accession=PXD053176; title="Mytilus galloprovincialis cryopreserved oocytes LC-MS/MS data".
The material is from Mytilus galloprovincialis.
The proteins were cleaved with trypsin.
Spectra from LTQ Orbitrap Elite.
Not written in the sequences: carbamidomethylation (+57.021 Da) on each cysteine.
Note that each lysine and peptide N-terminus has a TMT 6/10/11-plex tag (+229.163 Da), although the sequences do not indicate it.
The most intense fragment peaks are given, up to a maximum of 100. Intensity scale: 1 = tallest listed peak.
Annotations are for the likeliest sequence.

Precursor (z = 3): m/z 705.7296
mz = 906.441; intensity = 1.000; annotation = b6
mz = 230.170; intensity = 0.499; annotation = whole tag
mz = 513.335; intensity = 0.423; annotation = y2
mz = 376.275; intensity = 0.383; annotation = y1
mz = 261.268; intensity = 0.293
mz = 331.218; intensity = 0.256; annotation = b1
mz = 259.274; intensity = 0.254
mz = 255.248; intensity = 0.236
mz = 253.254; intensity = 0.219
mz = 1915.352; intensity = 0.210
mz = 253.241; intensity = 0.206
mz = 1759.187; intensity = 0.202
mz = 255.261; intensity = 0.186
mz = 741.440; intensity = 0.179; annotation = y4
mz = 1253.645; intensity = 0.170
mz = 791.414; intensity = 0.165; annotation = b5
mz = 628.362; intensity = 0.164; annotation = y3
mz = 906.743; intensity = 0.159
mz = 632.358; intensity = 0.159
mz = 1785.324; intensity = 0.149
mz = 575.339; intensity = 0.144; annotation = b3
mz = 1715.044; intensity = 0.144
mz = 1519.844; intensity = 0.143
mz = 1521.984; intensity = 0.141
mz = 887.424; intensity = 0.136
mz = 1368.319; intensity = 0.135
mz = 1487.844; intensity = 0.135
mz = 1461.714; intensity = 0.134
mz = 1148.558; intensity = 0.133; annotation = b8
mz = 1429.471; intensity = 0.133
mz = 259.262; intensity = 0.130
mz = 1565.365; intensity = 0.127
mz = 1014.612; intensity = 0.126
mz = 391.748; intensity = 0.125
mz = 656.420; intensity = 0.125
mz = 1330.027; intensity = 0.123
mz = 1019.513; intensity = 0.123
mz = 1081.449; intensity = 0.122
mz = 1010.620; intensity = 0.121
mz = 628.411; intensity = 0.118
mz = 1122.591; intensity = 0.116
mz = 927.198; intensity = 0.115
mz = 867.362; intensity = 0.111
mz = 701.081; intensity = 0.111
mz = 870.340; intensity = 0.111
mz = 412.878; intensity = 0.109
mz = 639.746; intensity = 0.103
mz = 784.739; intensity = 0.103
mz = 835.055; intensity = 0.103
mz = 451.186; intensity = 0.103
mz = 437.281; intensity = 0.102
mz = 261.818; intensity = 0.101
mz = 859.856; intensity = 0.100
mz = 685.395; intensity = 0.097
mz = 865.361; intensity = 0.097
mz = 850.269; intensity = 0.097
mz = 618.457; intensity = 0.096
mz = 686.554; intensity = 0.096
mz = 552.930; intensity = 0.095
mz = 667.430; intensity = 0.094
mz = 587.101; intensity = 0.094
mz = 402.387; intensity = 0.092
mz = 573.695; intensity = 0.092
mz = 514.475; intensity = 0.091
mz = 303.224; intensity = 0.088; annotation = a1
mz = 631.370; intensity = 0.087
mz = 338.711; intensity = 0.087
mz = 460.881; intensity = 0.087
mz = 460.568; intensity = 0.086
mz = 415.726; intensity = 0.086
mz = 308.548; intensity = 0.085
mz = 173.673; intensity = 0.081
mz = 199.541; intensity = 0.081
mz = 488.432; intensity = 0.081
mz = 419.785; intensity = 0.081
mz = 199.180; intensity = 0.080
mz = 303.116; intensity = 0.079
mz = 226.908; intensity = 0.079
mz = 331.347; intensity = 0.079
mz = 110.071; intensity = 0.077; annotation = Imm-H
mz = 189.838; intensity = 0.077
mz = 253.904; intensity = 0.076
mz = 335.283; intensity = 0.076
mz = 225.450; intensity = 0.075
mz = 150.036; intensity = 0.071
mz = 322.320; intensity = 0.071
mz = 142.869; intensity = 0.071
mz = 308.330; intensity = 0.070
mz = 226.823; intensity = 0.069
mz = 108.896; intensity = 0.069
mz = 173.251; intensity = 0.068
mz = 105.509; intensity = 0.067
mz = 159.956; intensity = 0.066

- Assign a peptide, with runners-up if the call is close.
  1) TPFTN(deam)DIEIIIDHK (98%)